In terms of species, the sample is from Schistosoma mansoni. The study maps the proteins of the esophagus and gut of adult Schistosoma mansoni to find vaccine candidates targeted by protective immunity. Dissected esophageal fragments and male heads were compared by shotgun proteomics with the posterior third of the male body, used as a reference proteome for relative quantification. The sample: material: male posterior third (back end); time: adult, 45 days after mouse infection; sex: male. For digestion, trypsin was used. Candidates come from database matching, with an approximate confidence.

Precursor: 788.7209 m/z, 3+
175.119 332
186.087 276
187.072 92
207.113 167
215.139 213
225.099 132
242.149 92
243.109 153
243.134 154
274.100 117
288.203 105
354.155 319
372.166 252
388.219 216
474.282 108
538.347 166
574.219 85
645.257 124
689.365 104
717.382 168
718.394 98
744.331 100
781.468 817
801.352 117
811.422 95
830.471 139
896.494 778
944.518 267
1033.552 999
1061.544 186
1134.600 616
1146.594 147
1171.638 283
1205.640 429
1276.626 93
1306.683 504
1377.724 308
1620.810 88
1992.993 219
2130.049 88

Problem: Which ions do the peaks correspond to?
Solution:
y1: 175.119
internal-DA: 187.072
a2: 207.113
internal-HS: 225.099
y2: 288.203
b3-H2O: 354.155
b3: 372.166
y4: 538.347
b5: 574.219
b6: 645.257
y13++: 689.365
b7: 744.331
y7: 781.468
b8: 801.352
y8: 896.494
y9: 1033.552
y10: 1134.600
y11: 1205.640
y12: 1306.683
y13: 1377.724
y15: 1620.810
y19: 1992.993
y20: 2130.049

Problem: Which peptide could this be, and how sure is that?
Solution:
1. SFHSDAVGWATATHDSGVHLLR (almost certain)